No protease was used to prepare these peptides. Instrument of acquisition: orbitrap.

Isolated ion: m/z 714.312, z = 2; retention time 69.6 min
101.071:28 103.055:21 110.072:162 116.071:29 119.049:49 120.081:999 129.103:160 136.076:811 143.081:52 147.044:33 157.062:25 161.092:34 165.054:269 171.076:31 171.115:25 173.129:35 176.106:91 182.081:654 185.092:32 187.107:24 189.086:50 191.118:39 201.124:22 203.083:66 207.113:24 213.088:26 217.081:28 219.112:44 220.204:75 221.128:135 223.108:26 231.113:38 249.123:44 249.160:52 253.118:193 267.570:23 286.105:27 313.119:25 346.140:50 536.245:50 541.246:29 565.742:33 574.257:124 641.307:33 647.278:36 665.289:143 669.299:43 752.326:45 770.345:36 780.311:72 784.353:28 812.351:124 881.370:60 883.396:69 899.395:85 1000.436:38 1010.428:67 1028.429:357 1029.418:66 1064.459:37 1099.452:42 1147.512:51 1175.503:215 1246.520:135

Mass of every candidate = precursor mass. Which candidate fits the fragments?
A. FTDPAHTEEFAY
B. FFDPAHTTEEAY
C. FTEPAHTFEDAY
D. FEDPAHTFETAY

A, peptide FTDPAHTEEFAY. b and y ions that find a matching peak: 10 for A, 4 for B, 6 for C and 4 for D.

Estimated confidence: firm, 99%
Assignments:
m/z 110.072: imm. H
m/z 120.081: imm. F
m/z 136.076: imm. Y
m/z 182.081: y1
m/z 185.092: int. DP-CO
m/z 189.086: int. TD-CO
m/z 191.118: int. FA-CO
m/z 213.088: int. DP
m/z 217.081: int. TD
m/z 219.112: int. FA
m/z 221.128: a2
m/z 231.113: b2-H2O
m/z 249.123: b2
m/z 253.118: y2
m/z 346.140: b3-H2O
m/z 536.245: int. PAHTE
m/z 641.307: a6
m/z 665.289: int. PAHTEE
m/z 669.299: b6
m/z 752.326: b7-H2O
m/z 770.345: b7
m/z 881.370: b8-H2O
m/z 899.395: b8
m/z 1000.436: a9
m/z 1010.428: b9-H2O
m/z 1028.429: b9
m/z 1064.459: y9
m/z 1175.503: b10
m/z 1246.520: b11